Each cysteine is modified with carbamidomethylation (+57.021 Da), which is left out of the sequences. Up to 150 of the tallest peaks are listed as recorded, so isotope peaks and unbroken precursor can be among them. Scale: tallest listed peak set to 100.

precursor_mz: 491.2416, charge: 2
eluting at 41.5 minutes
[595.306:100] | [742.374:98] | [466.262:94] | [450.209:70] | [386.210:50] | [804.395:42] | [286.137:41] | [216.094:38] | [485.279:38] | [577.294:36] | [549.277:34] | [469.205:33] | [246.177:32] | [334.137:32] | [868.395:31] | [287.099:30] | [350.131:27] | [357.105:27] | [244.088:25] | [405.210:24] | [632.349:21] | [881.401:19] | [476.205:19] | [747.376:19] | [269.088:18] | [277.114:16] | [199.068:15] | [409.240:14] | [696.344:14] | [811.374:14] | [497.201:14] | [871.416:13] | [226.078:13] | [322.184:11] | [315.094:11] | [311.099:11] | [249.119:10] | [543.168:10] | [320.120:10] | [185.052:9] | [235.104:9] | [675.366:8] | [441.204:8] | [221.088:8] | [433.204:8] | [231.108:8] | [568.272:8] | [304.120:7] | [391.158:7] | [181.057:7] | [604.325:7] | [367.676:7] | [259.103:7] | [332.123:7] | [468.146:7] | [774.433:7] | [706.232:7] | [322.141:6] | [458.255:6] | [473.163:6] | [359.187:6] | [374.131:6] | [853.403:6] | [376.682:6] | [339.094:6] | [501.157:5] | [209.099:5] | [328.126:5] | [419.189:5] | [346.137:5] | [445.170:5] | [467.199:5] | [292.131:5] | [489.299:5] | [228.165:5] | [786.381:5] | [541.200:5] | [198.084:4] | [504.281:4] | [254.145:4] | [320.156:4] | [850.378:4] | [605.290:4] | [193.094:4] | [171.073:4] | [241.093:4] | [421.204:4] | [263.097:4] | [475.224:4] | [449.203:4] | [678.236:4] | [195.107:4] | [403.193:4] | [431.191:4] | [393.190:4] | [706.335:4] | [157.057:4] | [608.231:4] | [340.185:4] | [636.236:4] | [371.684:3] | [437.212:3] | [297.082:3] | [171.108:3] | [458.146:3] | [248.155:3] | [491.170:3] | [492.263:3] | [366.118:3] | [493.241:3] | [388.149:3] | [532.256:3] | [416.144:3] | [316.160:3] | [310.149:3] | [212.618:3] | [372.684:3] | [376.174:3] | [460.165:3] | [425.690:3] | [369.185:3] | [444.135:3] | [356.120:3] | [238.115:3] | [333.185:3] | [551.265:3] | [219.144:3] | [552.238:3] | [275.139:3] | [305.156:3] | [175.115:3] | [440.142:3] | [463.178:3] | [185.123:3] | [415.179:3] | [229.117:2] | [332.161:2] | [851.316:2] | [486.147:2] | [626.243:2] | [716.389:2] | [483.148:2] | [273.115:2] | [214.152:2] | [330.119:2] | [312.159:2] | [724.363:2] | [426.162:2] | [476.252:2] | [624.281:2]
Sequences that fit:
1. LGDFVGAM(+15.99)R [probable, 90%]
Elemental formula: C42H68N12O13S; Calculated monoisotopic mass: 980.4750 Da; Precursor error: -6.4 ppm; Intensity explained: 26%; Bonds covered: 7 of 8; Protein match: Internal virion protein (gp37, A9J7C5); Residues: 1013-1021; Organism: Pseudomonas phage
Annotation:
  175.115 y1
  393.190 y3
  450.209 y4
  549.277 y5
  275.139 y5++
  696.344 y6
  811.374 y7
  868.395 y8
  171.108 b2
  286.137 b3
  433.204 b4
  386.210 y4-CH4SO
  485.279 y5-CH4SO
  532.256 y5-NH3
  632.349 y6-CH4SO
  747.376 y7-CH4SO
  804.395 y8-CH4SO
  850.378 y8-H2O
  425.690 y8-H2O++
  405.210 a4

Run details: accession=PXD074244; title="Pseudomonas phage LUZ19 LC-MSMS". Material from Pseudomonas phage LUZ19 was analysed. For digestion, trypsin was used. Spectra were acquired on impact II.